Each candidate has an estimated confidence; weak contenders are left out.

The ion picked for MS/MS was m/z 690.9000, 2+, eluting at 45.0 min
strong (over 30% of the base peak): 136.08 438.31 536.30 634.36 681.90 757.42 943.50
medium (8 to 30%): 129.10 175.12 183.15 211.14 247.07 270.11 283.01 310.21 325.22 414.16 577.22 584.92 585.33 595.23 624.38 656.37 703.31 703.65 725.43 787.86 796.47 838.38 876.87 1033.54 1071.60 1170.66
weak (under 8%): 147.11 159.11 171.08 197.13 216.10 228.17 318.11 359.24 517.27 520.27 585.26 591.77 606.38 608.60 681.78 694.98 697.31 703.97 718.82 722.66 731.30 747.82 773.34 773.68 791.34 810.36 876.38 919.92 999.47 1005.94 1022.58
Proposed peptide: LPVKWTAPEALR - 80% or LPVKWTAPEAIR - 20%
Leucine and isoleucine cannot be told apart here.
Neutral mass: 1379.785 Da
Peak labels for the leading candidate: [(175.12, "y1"), (183.15, "a2"), (197.13, "internal PV"), (211.14, "b2"), (228.17, "internal VK"), (310.21, "b3"), (325.22, "internal PVK"), (359.24, "y3"), (438.31, "b4"), (536.30, "y9²⁺"), (585.33, "y5"), (606.38, "b5-H2O"), (624.38, "b5"), (634.36, "y11²⁺"), (656.37, "y6"), (681.90, "prec-H2O²⁺"), (725.43, "b6"), (757.42, "y7"), (796.47, "b7"), (943.50, "y8"), (1071.60, "y9"), (1170.66, "y10")]

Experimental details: Sample organism: Homo sapiens. Peptides were generated by digestion with trypsin. Ions fragmented via HCD.